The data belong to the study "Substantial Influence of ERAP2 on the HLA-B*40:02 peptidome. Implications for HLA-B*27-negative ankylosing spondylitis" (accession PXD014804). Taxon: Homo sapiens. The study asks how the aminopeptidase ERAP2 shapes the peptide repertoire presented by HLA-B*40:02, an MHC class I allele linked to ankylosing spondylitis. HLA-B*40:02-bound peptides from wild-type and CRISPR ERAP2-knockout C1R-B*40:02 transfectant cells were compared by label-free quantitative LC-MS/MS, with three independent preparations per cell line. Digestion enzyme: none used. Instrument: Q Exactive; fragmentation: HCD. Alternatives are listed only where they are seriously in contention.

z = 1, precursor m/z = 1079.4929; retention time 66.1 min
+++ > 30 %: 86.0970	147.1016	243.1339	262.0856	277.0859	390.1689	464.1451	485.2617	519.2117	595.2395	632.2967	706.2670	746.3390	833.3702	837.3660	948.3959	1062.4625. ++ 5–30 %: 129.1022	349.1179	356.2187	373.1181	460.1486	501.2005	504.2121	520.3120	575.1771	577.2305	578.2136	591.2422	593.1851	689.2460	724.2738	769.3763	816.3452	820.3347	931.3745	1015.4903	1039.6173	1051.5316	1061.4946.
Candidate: LELEM(ox)NSDL
Match probability: 0.99
Modifications: oxidation on M5
Formula: C44H74N10O19S
Mass error: +0.4 ppm
Bonds covered: 7 of 8
Stretches of unproven order: L1-E2
Peak identities: 86.10 -> immonium L/I | 243.13 -> b2 | 262.09 -> int(M(ox)N) | 277.09 -> int(EM(ox)) | 349.12 -> int(M(ox)NS) | 356.22 -> b3 | 390.17 -> int(LEM(ox)) | 464.15 -> int(M(ox)NSD) | 485.26 -> b4 | 504.21 -> int(LEM(ox)N) | 519.21 -> int(ELEM(ox)) | 577.23 -> y5-18 | 578.21 -> y5-17 | 595.24 -> y5 | 632.30 -> b5 | 706.27 -> y6-18 | 746.34 -> b6 | 769.38 -> b7-64 | 816.35 -> b7-17 | 820.33 -> y7-17 | 833.37 -> b7 | 837.37 -> y7 | 931.37 -> b8-17 | 948.40 -> b8 | 1015.49 -> p-64 | 1062.46 -> p-17